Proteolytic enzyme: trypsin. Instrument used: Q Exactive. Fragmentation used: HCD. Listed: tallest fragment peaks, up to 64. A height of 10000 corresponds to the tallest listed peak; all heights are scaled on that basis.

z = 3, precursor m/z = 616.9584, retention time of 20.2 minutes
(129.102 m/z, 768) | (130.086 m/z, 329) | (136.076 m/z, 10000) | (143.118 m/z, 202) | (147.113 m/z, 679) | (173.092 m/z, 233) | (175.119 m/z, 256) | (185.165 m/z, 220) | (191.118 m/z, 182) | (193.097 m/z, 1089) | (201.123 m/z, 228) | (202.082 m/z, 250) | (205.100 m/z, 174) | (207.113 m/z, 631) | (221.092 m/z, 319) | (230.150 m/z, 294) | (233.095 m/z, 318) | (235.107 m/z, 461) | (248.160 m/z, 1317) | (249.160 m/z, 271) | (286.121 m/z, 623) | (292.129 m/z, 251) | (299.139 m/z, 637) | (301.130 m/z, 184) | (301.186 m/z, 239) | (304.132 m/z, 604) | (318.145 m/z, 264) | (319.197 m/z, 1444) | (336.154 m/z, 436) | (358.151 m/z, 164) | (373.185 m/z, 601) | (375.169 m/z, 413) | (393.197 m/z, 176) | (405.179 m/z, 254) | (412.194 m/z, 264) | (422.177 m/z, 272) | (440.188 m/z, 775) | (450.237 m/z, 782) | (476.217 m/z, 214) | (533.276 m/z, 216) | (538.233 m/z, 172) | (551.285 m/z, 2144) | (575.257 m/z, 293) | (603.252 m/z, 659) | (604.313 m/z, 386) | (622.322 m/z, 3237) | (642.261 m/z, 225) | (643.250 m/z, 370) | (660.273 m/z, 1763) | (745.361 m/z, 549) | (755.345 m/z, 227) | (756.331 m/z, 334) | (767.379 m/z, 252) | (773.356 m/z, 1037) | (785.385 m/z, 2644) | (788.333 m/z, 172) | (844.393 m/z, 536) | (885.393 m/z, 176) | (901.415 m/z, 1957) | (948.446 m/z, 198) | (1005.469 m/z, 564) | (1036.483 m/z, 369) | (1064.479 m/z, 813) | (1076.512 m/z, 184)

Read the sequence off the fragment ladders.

The precursor m/z of 616.9584 at charge 3+ translates to a neutral mass of 1847.853 Da.

y ladder, starting at 19.018 for water plus a proton, read from the C-terminus:
y1 147.113: +128.095 = K
y2 248.160: +101.047 = T
y3 319.197: +71.037 = A
y4 450.237: +131.040 = M
y5 551.285: +101.048 = T
y6 622.322: +71.037 = A
y7 785.385: +163.063 = Y
y8 948.446: +163.061 = Y
y9 1005.469: +57.023 = G
y10 1076.512: +71.043 = A
Gap from the last y ion to MH+: 772.35 = a gap, not read here

b ions: N-terminus first, starting mass one proton (1.007):
b2 202.082: +201.075 = possibly N + S (order not shown)
b4 440.188: +238.106 = possibly H + T (order not shown)
b5 603.252: +163.064 = Y
b6 660.273: +57.021 = G
b7 773.356: +113.083 = L/I
b8 844.393: +71.037 = A
b9 901.415: +57.022 = G
b10 1064.479: +163.064 = Y

Combined: <gap 201.075><gap 238.106>YGLAGYYATMATK. These steps give only the mass of each gap. Leu and Ile weigh the same, so both are written L.

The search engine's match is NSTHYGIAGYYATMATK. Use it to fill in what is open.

201.075 Da is NS, whose residues add up to 201.075.
238.106 Da is TH, whose residues add up to 238.107.
Peptide mass: 1847.851 Da (calculated).

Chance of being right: 99%
Fragment ions:
* 129.102 = y1-H2O
* 130.086 = y1-NH3
* 136.076 = imm. Y
* 147.113 = y1
* 173.092 = AT internal
* 193.097 = YG-CO internal
* 202.082 = b2
* 205.100 = TM-CO internal
* 207.113 = YA-CO internal
* 221.092 = YG internal
* 230.150 = y2-H2O
* 233.095 = TM internal
* 235.107 = YA internal
* 248.160 = y2
* 286.121 = ATM-H2O internal
* 292.129 = AGY internal
* 301.130 = HY internal
* 301.186 = y3-H2O
* 304.132 = ATM internal
* 318.145 = YAT-H2O internal
* 319.197 = y3
* 336.154 = YAT internal
* 358.151 = HYG internal
* 375.169 = ATMA internal
* 393.197 = y7++
* 405.179 = TMAT internal
* 412.194 = a4
* 422.177 = b4-H2O
* 440.188 = b4
* 450.237 = y4
* 533.276 = y5-H2O
* 551.285 = y5
* 575.257 = a5
* 603.252 = b5
* 604.313 = y6-H2O
* 622.322 = y6
* 642.261 = b6-H2O
* 643.250 = b6-NH3
* 660.273 = b6
* 745.361 = a7
* 755.345 = b7-H2O
* 756.331 = b7-NH3
* 767.379 = y7-H2O
* 773.356 = b7
* 785.385 = y7
* 844.393 = b8
* 901.415 = b9
* 948.446 = y8
* 1005.469 = y9
* 1036.483 = a10
* 1064.479 = b10
* 1076.512 = y10